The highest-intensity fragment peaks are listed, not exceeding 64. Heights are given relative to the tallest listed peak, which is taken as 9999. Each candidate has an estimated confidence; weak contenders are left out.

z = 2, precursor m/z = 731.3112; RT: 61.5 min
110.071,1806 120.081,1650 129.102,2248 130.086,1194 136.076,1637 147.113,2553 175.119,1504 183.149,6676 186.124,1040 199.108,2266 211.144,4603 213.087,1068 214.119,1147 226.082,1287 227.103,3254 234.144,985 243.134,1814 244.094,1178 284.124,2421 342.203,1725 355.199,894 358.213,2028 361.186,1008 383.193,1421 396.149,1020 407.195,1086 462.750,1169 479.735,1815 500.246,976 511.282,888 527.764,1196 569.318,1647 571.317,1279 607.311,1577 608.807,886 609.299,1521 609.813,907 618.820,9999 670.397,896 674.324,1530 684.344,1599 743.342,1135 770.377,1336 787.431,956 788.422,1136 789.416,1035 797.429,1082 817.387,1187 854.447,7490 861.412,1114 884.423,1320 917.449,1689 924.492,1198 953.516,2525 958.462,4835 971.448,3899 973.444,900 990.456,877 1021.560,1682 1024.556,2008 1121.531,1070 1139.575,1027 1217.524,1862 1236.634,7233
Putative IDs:
- (pyro)-QC(mmts)FHEEVEQGVK 90%
Monoisotopic mass: 1460.6064 Da; Matched intensity: 11%; Backbone bonds with an ion: 4 of 11; Species: Rattus norvegicus
Ions assigned:
mz,ion
147.113,y1
788.422,y7
917.449,y8
527.764,y9++
129.102,y1-H2O
130.086,y1-NH3
110.071,imm(H)
120.081,imm(F)

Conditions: The specimen is from Rattus norvegicus. Sample details: strain: BXH6 recombinant inbred; material: liver; genotype: wild type. The peptides come from proteins digested with trypsin. These are HCD spectra acquired on Orbitrap Exploris 480.